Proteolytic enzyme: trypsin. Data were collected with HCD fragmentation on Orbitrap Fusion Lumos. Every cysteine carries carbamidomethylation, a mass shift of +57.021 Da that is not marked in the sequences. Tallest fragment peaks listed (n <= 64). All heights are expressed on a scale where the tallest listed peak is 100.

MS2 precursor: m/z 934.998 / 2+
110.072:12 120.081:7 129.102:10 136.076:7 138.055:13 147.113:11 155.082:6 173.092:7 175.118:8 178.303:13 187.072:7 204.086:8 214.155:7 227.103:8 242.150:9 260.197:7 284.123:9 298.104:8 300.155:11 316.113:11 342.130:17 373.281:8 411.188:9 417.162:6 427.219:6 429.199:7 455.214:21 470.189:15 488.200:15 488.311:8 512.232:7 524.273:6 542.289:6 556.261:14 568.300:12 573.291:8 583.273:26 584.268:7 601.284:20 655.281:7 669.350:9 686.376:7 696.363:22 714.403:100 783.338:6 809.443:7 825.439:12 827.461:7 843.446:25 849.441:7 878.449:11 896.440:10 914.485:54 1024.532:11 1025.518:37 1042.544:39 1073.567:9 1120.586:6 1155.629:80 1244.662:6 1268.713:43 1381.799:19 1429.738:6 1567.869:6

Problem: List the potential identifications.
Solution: ATEGELLLQAEPEDLIK
Confidence in the match: almost certain

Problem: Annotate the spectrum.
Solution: y1-H2O 129.102, y1 147.113, b2-H2O 155.082, b2 173.092, internal-EG 187.072, internal-LQ-CO 214.155, internal-EP 227.103, internal-LQ 242.150, y2 260.197, b3-H2O 284.123, internal-EGE-H2O 298.104, internal-GEL 300.155, internal-EGE 316.113, internal-PED 342.130, y3 373.281, internal-TEGE 417.162, internal-EGEL 429.199, internal-PEDL 455.214, b5-H2O 470.189, b5 488.200, y4 488.311, internal-PEDLI 568.300, a6 573.291, b6-H2O 583.273, b6 601.284, b7-H2O 696.363, y6 714.403, b8-H2O 809.443, y7-H2O 825.439, b8 827.461, y7 843.446, y8 914.485, y9-H2O 1024.532, y9-NH3 1025.518, y9 1042.544, y10 1155.629, y11 1268.713, y12 1381.799, y14 1567.869